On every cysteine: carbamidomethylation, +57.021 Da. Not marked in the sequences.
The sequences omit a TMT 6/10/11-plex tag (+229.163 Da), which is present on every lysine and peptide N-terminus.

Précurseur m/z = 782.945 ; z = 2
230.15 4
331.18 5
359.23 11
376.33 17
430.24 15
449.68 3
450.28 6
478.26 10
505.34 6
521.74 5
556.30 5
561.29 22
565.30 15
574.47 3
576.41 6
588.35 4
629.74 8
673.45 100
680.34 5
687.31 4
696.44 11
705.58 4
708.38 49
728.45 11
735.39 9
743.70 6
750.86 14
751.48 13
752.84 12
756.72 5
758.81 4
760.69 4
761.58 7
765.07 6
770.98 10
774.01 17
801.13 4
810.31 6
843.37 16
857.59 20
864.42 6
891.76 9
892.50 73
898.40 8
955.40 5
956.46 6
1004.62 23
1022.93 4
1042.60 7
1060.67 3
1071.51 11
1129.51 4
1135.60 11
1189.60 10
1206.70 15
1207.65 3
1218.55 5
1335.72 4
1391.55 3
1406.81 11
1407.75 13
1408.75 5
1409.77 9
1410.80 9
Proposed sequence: EAMFALPAEK (99%)
Modified residues: only the fixed ones; Formula: C66[13C]8H119N13[15N]2O19S; Theoretical neutral mass: 1563.8736 Da; Bonds covered: 8 of 9; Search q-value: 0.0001; Protein: Disheveled-associated activator of morphogenesis 1 (DAAM1, Q9Y4D1); Location: 72-81; Protein's organism: Homo sapiens; Stretches of unproven order: A5-L6
Peak annotations: a1 (331.18); b1 (359.23); y1 (376.33); b2 (430.24); y2 (505.34); b3 (561.29); y3 (576.41); y4 (673.45); a4 (680.34); b4 (708.38); precursor-H2O(2+) (774.01); y6 (857.59); a6 (864.42); b6 (892.50); y7 (1004.62); b8-H2O (1042.60); b8 (1060.67); y8 (1135.60); b9 (1189.60); y9 (1206.70); y9 iso1 (1207.65)

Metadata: Origin (species): Homo sapiens. The protein sample was treated with trypsin for digestion. MS2 spectra: CID, acquired on Orbitrap Fusion Lumos. Low-resolution MS/MS; allow 0.5 m/z on fragment masses.